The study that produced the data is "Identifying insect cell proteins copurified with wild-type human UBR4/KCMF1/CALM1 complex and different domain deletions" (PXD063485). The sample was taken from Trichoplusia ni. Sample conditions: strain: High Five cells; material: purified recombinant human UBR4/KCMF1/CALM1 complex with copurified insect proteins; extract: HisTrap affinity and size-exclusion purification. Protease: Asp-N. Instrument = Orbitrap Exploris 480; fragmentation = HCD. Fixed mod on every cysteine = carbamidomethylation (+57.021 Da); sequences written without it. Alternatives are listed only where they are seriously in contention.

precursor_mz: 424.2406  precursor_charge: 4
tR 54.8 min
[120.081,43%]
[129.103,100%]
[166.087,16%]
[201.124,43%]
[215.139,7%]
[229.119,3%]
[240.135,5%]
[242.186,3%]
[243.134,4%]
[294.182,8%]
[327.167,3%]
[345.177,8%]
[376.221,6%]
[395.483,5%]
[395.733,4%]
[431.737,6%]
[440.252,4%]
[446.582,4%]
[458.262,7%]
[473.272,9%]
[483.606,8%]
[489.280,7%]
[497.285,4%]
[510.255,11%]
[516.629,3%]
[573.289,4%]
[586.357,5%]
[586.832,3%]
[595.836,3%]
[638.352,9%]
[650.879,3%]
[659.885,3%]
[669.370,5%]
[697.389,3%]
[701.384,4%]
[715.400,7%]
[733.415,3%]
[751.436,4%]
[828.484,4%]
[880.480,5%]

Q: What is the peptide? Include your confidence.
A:
1. DLKTDKIEIKSEKF (0.99)

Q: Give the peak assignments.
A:
120.081,F immonium
201.124,a_2
166.087,y_1
510.255,y_4
473.272,KTDK internal
638.352,y_5
294.182,y_2
345.177,KTD internal
489.280,y_12^3+
458.262,b_4
215.139,IE-CO internal
376.221,y_6^2+
431.737,y_7-H2O^2+
669.370,y_11^2+
395.483,y_13^4+
880.480,y_7
751.436,y_6
243.134,IE internal
497.285,y_8^2+
440.252,b_4-H2O
395.733,y_13^4+ isotope
701.384,b_6
573.289,b_5
446.582,y_11^3+
733.415,y_12^2+
327.167,KTD-H2O internal
242.186,LK internal
229.119,b_2